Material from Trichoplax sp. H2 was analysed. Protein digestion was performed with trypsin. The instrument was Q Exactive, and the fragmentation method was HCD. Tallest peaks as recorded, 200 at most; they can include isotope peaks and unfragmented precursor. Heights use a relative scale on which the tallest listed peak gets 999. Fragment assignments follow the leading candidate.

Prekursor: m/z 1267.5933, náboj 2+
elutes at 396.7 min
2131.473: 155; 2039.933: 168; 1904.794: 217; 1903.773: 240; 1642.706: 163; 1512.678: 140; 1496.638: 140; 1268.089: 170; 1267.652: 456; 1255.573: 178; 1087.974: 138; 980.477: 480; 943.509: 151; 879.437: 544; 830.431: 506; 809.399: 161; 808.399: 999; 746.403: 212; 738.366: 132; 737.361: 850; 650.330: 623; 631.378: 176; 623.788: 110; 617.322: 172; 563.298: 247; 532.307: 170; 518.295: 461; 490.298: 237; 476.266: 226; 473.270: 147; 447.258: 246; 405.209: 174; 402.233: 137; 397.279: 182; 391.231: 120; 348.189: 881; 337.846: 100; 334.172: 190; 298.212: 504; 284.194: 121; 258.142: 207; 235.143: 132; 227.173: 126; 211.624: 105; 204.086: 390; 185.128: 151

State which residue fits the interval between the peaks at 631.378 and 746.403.
Spacing 115.025 -> aspartate (D), residue mass 115.027.

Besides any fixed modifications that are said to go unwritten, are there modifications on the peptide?
Modified: yes (oxidation on M12).

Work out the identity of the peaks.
[(476.266, "y4"), (563.298, "y5 +S"), (650.330, "y6 +S"), (737.361, "y7 +S"), (808.399, "y8 +A"), (879.437, "y9 +A"), (980.477, "y10 +T"), (1255.573, "y12 +M[+15.9949]Q"), (1512.678, "y14 +QE"), (185.128, "b2 +LA"), (348.189, "b3 +Y"), (447.258, "b4 +V"), (518.295, "b5 +A"), (631.378, "b6 +L"), (746.403, "b7 +D"), (258.142, "y2-18"), (490.298, "a5"), (284.194, "int VAL"), (334.172, "int AYV"), (405.209, "int AYVA"), (738.366, "y7 isotope"), (809.399, "y8 isotope")]

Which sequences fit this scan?
LAYVALDFEQEM[+15.9949]QTAASSSSLEK
Chance of being right: 0.90